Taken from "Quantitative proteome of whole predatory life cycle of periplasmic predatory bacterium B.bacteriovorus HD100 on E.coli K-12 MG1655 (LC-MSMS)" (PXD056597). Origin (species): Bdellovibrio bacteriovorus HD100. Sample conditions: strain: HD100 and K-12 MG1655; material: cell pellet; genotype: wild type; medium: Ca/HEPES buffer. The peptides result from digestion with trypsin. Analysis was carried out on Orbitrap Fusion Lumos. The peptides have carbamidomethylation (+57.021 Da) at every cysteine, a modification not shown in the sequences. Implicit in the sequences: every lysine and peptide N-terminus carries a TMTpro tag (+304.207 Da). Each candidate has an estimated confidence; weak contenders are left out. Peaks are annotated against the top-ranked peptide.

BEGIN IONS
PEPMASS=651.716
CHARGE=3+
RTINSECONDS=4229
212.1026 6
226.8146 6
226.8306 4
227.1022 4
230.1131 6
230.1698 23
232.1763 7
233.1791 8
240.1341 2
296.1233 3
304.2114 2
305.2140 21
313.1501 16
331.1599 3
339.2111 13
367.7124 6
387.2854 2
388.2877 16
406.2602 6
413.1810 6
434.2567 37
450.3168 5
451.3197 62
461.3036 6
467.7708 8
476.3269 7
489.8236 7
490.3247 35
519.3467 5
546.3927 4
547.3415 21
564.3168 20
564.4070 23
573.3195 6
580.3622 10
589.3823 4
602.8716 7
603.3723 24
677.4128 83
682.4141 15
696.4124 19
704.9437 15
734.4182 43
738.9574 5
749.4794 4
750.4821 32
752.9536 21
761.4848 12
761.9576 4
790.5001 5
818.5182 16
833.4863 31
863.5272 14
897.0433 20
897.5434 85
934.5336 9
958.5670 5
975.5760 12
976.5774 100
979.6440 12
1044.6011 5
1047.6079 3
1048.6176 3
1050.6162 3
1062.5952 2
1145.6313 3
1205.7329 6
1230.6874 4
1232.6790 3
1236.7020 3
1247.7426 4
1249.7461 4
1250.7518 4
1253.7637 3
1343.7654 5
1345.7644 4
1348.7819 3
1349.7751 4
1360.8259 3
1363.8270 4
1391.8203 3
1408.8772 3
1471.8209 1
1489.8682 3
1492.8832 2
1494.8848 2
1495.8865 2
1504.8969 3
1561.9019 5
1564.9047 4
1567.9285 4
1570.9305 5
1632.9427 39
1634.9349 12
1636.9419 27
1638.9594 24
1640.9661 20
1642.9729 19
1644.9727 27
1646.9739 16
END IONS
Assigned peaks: 451.3197 is y1 +K | 580.3622 is y2 +E | 677.4128 is y3 +P | 339.2111 is y3++ | 790.5001 is y4 +L | 564.3168 is b3 +GMA | 734.4182 is b5 +LG | 833.4863 is b6 +V | 934.5336 is b7 +T | 1062.5952 is b8 +Q | 1145.6313 is b9-H2O | 313.1501 is int TQT-H2O | 331.1599 is int TQT | 305.2140 is tag ion
Best candidate: GMALGVTQTLPEK
Posterior probability: 0.99
Matched intensity: 25%
Cleavages seen: 9 of 12
Protein match: ATP-dependent zinc metalloprotease FtsH 1 (ftsH1, Q6MLS7)
Residues: 451-463
Protein's organism: Bdellovibrio bacteriovorus
Another precursor seems to contribute: EIKPEWLK/3 at m/z 652.41, with 547.3415 is b2 | 564.4070 is y2 | 750.4821 is y3 | 976.5774 is y5 | 979.6440 is b3 | 1205.7329 is b5 | 1391.8203 is b6 | 1408.8772 is y6 | 1504.8969 is b7